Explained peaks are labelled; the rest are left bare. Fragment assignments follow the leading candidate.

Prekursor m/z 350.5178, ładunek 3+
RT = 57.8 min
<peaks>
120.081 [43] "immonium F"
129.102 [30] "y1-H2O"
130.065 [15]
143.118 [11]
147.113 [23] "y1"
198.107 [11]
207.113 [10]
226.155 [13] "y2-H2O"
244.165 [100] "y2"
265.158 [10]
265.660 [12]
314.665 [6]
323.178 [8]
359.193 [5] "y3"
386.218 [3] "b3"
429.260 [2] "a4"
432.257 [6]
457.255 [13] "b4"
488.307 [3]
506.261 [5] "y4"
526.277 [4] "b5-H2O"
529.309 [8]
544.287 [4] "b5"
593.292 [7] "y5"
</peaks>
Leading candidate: KAWASFDPK, very strong
Cleavages seen: 6 of 8
Source protein: CST complex subunit CTC1 (CTC1, Q2NKJ3)
Residues: 562-570

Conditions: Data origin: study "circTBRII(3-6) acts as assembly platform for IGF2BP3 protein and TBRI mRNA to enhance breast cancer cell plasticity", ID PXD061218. The sample originates from Homo sapiens. The sample: strain: MDA-MB-231; material: cell lysate; extract: RNA pull-down with biotinylated antisense probe, on-bead tryptic digest. Protein cleavage by trypsin. Instrument used: Orbitrap Exploris 480. Fragmentation used: HCD.